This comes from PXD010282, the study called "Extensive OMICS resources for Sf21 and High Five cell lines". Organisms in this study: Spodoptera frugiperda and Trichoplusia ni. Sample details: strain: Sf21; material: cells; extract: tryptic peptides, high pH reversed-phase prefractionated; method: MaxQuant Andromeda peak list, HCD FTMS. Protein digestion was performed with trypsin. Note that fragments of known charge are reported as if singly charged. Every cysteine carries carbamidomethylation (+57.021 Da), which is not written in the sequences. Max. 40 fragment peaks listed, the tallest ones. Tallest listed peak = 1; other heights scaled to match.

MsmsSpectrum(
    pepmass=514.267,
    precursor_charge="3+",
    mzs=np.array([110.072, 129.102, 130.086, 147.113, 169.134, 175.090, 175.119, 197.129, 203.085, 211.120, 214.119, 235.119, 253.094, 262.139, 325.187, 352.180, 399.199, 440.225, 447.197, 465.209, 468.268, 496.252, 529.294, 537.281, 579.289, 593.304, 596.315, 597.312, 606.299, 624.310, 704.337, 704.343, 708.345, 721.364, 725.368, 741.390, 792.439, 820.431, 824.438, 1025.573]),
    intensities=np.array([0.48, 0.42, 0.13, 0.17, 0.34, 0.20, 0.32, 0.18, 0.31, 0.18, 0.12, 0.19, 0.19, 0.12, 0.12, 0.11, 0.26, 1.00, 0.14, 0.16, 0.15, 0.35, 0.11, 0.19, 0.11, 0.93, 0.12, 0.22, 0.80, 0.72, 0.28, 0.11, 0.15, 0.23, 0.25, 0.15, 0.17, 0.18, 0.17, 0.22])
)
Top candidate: ARPDPSPVQPPHDK [0.99]
Calculated mass: 1539.7794 Da
Cleavages seen: 10 of 13
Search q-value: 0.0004
Species: Spodoptera frugiperda
Neutral mass: 1539.779 Da
Order taken from the database: A1-D4
Peak annotations:
110.07,imm(H)
129.10,y(1)-18
130.09,y(1)-17
147.11,y(1)
169.13,internal PV-28
197.13,internal PV
211.12,b(2)-17
235.12,internal PH
253.09,internal HD
262.14,y(2)
325.19,internal PVQ
352.18,b(7)-18(2+)
399.20,y(3)
440.23,b(4)
447.20,internal PPHD
496.25,y(4)
537.28,b(5)
593.30,y(5)
596.32,a(6)
606.30,b(6)-18
624.31,b(6)
704.34,b(7)-17
721.36,b(7)
792.44,a(8)
820.43,b(8)